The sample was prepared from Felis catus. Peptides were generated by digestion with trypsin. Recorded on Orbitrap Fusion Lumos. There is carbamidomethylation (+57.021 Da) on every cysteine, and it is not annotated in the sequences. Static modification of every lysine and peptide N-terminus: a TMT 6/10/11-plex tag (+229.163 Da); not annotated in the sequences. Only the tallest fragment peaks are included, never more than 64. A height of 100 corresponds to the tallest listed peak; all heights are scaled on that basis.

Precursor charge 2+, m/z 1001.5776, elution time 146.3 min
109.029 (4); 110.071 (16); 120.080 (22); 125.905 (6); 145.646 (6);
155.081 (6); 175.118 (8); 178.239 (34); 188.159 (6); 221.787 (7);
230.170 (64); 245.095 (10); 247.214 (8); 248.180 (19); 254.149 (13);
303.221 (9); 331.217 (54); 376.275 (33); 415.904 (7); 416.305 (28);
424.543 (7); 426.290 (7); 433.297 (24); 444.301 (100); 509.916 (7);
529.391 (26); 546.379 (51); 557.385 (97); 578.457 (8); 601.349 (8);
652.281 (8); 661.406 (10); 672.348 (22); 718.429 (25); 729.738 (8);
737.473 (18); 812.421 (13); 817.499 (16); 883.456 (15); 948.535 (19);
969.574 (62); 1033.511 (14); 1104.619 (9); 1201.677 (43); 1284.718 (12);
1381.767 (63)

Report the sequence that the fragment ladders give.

The 2+ precursor ion, m/z 1001.5776, has neutral mass 2001.141 Da.

y series, C-terminal residue first, counted from water plus a proton (19.018):
y1 376.275: +357.257 = K(+229.16)
y2 433.297: +57.022 = G
y3 546.379: +113.082 = L/I
y4 661.406: +115.027 = D
y5 718.429: +57.023 = G
y6 817.499: +99.070 = V
y7 948.535: +131.036 = M
y(n) 1104.619: +156.084 = a gap (could be R, or G + V, in either order)
y(n) 1201.677: +97.058 = P
Interval from the last y ion to the full peptide (MH+): 800.47 = a gap (residues unknown)

In the b series, reading runs from the N-terminus and begins at a proton (1.007):
b1 331.217: +330.210 = T with the terminal +229.16
b2 444.301: +113.084 = L/I
b3 557.385: +113.084 = L/I
b(n) 1284.718: +727.333 = a gap (residues unknown)

b 557.385 plus y 1201.677 differs from the neutral mass plus two protons by 244.09 = a gap (could be M(+15.99) + P, in either order)

So far the sequence reads TLL[gap 244.09]P[gap 156.084]MVGDLGK, with masses in place of the unread parts. Each L may be isoleucine.

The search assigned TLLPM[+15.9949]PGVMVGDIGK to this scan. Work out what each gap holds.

Gap 244.09 -> PM[+15.9949] (244.088)
Gap 156.084 -> GV (156.090)
The whole peptide comes to 2001.141 Da, against 2001.141 measured.

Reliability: 99%
Fragment matches: 444.301 = b2 | 557.385 = b3 | 230.170 = intact tag | 1381.767 = y12-CH4SO | 969.574 = precursor-CH4SO 2+ | 331.217 = b1 | 546.379 = y3 | 1201.677 = y10 | 376.275 = y1 | 416.305 = a2 | 529.391 = a3 | 718.429 = y5 | 433.297 = y2 | 948.535 = y7 | 737.473 = b5-CH4SO | 817.499 = y6 | 254.149 = PGV internal | 1284.718 = b10 | 245.095 = PM[+15.9949] internal | 661.406 = y4 | 1104.619 = y9 | 303.221 = a1 | 601.349 = y10 2+ | 426.290 = b2-H2O | 155.081 = PG internal